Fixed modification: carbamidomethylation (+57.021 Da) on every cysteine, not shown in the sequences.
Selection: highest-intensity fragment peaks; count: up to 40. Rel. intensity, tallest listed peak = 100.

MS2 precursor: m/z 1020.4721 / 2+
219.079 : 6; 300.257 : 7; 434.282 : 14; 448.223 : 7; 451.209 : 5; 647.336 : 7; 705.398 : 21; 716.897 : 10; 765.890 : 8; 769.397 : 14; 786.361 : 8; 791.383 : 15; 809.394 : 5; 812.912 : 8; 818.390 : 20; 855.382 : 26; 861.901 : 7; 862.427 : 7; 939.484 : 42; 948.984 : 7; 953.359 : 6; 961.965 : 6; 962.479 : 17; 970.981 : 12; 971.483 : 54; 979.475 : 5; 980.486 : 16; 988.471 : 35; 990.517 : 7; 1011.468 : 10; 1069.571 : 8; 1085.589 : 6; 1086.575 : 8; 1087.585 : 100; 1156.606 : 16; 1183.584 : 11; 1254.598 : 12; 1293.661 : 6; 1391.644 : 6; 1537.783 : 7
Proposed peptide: AM[+15.9949]VSPFHS[+79.9663]PPSTPSSPGVR[+6.0201]
Certainty: firm, 99%
Other candidates: n/a
Formula: C79[13C]6H133N24O30PS; Monoisotopic mass: 2038.9279 Da; Precursor mass error: +0.9 ppm; Explained intensity: 64%; Backbone bonds with an ion: 8 of 18; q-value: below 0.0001; From protein: CapZ-interacting protein (RCSD1, Q6JBY9); Location: 113-131; Measured neutral mass: 2038.930 Da
Fragment matches:
219.079 : 6 <b2>; 300.257 : 7 <unassigned>; 434.282 : 14 <y4>; 448.223 : 7 <unassigned>; 451.209 : 5 <unassigned>; 647.336 : 7 <y13-H3PO4++>; 705.398 : 21 <y7>; 716.897 : 10 <unassigned>; 765.890 : 8 <unassigned>; 769.397 : 14 <y15-H3PO4++>; 786.361 : 8 <b7>; 791.383 : 15 <unassigned>; 809.394 : 5 <unassigned>; 812.912 : 8 <y16-H3PO4++>; 818.390 : 20 <y15++>; 855.382 : 26 <b8-H3PO4>; 861.901 : 7 <y16++>; 862.427 : 7 <unassigned>; 939.484 : 42 <unassigned>; 948.984 : 7 <unassigned>; 953.359 : 6 <b8>; 961.965 : 6 <unassigned>; 962.479 : 17 <unassigned>; 970.981 : 12 <unassigned>; 971.483 : 54 <parent-H3PO4++>; 979.475 : 5 <unassigned>; 980.486 : 16 <unassigned>; 988.471 : 35 <parent-CH4SO++>; 990.517 : 7 <unassigned>; 1011.468 : 10 <parent-H2O++>; 1069.571 : 8 <y11-H2O>; 1085.589 : 6 <unassigned>; 1086.575 : 8 <unassigned>; 1087.585 : 100 <y11>; 1156.606 : 16 <y12-H3PO4>; 1183.584 : 11 <unassigned>; 1254.598 : 12 <unassigned>; 1293.661 : 6 <y13-H3PO4>; 1391.644 : 6 <y13>; 1537.783 : 7 <y15-H3PO4>

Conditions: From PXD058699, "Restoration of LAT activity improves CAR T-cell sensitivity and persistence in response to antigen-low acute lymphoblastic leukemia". Derived from Homo sapiens. Recorded for this sample: strain: Jurkat (CD22BBz CAR clone) co-incubated with NALM6; material: cells; time: 15 min co-incubation; extract: phosphopeptides (TiO2 and Fe-NTA enrichment); fraction: high pH fraction 5. Digestion: trypsin. Spectra from Q Exactive HF-X, fragmentation method HCD.